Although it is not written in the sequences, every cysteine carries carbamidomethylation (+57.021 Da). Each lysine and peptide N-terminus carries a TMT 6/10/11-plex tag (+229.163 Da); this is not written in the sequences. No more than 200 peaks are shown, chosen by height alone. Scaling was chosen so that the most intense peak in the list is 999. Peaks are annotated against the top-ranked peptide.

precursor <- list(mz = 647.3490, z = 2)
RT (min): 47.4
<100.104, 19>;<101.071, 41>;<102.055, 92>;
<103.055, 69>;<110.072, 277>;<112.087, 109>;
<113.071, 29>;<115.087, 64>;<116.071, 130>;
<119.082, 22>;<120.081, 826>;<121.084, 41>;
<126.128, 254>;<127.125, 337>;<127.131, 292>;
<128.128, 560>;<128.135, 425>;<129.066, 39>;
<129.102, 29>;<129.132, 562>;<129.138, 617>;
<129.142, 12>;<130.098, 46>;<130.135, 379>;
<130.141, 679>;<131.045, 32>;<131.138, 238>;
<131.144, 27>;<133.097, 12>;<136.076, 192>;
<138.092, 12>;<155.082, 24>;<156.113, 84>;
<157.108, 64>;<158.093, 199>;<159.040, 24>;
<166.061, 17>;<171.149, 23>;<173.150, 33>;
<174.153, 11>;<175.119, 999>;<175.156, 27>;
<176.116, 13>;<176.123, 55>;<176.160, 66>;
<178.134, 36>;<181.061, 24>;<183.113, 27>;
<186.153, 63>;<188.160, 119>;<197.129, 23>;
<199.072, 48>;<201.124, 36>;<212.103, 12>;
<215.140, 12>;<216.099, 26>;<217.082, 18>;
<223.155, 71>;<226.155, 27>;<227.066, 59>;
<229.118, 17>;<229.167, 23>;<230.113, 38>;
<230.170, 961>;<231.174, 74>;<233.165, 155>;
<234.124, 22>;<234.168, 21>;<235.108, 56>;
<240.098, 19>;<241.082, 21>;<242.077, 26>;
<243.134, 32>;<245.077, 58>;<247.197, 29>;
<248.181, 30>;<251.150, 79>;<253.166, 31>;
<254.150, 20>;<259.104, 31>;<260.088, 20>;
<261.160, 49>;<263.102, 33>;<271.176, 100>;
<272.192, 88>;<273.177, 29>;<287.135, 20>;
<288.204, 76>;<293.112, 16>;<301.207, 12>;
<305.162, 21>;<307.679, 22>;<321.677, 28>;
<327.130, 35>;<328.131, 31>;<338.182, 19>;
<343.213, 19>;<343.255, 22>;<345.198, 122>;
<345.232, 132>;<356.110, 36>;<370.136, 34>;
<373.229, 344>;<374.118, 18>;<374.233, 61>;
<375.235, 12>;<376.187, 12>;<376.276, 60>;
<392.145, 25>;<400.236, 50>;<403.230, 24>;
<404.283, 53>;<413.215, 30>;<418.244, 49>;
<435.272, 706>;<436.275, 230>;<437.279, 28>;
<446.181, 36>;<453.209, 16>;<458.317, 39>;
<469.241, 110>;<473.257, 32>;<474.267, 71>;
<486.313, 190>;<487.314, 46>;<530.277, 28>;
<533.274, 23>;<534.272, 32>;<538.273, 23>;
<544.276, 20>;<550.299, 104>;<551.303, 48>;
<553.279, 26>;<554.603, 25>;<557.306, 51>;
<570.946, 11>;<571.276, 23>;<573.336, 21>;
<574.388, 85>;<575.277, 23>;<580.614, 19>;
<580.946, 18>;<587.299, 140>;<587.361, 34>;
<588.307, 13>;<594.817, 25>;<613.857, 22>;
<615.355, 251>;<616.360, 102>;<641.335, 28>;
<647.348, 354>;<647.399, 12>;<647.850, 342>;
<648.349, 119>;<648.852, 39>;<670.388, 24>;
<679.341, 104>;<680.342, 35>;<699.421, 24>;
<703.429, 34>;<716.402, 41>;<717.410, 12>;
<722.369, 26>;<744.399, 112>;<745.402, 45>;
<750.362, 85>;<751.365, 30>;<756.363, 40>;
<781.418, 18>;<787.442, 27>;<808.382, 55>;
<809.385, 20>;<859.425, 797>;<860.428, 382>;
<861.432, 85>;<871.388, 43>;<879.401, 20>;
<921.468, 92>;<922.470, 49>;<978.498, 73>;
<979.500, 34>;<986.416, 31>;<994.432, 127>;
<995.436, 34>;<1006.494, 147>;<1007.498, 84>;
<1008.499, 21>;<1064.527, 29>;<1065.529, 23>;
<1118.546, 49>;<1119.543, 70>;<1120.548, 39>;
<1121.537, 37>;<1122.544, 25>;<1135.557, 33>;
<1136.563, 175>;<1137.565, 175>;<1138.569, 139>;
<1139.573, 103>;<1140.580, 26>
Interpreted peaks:
ion	m/z
immonium E	102.055
immonium R-NH3	112.087
immonium F	120.081
immonium F+i	121.084
reporter	126.128
reporter	127.125
reporter	127.131
reporter	128.128
reporter	128.135
reporter	129.132
reporter	129.138
reporter	129.142
reporter	130.135
reporter	130.141
reporter	131.138
reporter	131.144
y1-H2O	157.108
y1-NH3	158.093
y1	175.119
y1+i	176.123
internal LE-CO	215.140
internal ED-CO	217.082
internal ED-H2O	227.066
intact tag	230.170
intact tag+i	231.174
internal FI-CO	233.165
internal FI-CO+i	234.168
internal DF-CO	235.108
internal LE	243.134
internal ED	245.077
internal FI	261.160
internal DF	263.102
y2-NH3	271.176
y2	288.204
a1	345.232
internal EED-H2O	356.110
b1	373.229
internal EED	374.118
b1+i	374.233
b1+2i	375.235
internal DFI	376.187
internal EDF	392.145
y3-NH3	418.244
y3	435.272
y3+i	436.275
y3+2i	437.279
a2	458.317
b2	486.313
b2+i	487.314
y4-NH3	533.274
y4	550.299
y4+i	551.303
a3	587.361
b3	615.355
b3+i	616.360
parent^2	647.348
parent^2+i	647.850
parent^2+2i	648.349
parent^2+3i	648.852
y5	679.341
y5+i	680.342
a4	716.402
a4+i	717.410
b4	744.399
b4+i	745.402
y6	808.382
y6+i	809.385
b5	859.425
b5+i	860.428
b5+2i	861.432
y7	921.468
y7+i	922.470
a6	978.498
a6+i	979.500
b6	1006.494
b6+i	1007.498
b6+2i	1008.499
Best candidate: E[Methyl]LEEDFIR
Est. probability: 0.90
PTMs: methylation on E1; Calculated mass: 1292.6815 Da; Matched intensity: 72%; Bond coverage: 7 of 7; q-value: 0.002; From protein: Coactosin-like protein (Cotl1, Q9CQI6); Protein positions: 119-126; Taxon: Mus musculus; Order not shown by the fragments: none

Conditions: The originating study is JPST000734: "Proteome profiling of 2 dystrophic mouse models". This one is from Mus musculus. Experimental condition: strain: C57BL/6 background; material: tibialis anterior muscle; health: mixed: healthy and Duchenne muscular dystrophy models; multiplexed genotypes: wild type, mdx, mdx52 (3 mice each); fraction: IEF fraction 27. Proteins were proteolysed with trypsin. Fragmentation was carried out by HCD, with Q Exactive as the instrument.